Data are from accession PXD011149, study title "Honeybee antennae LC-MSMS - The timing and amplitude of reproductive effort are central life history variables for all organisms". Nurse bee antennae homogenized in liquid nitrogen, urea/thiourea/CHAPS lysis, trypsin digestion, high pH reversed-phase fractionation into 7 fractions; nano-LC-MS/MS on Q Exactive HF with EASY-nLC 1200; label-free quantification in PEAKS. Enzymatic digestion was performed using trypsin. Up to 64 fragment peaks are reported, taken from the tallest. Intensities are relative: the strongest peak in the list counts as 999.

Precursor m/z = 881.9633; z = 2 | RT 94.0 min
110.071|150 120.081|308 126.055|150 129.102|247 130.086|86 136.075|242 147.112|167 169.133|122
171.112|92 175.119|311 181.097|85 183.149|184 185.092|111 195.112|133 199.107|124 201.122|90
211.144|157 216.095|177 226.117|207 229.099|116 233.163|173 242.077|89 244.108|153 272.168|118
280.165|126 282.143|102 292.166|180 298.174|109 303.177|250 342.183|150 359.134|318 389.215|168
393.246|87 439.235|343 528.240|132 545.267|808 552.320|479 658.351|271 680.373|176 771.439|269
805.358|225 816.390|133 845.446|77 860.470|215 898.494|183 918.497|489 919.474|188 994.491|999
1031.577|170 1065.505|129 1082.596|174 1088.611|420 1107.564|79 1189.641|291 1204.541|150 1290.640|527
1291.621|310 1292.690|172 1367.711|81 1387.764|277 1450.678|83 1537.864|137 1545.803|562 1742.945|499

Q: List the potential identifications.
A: LFDPTTGLFIIPGTDR
P(correct): 0.90

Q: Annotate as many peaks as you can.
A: {"175.119": "y1", "545.267": "y5", "658.351": "y6", "771.439": "y7", "918.497": "y8", "1031.577": "y9", "1088.611": "y10", "1189.641": "y11", "1387.764": "y13", "845.446": "b8", "528.240": "y5-NH3", "233.163": "a2", "120.081": "Imm-F"}

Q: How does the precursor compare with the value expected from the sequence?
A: Referenced to the computed m/z of 881.9723, the error is -10.3 ppm.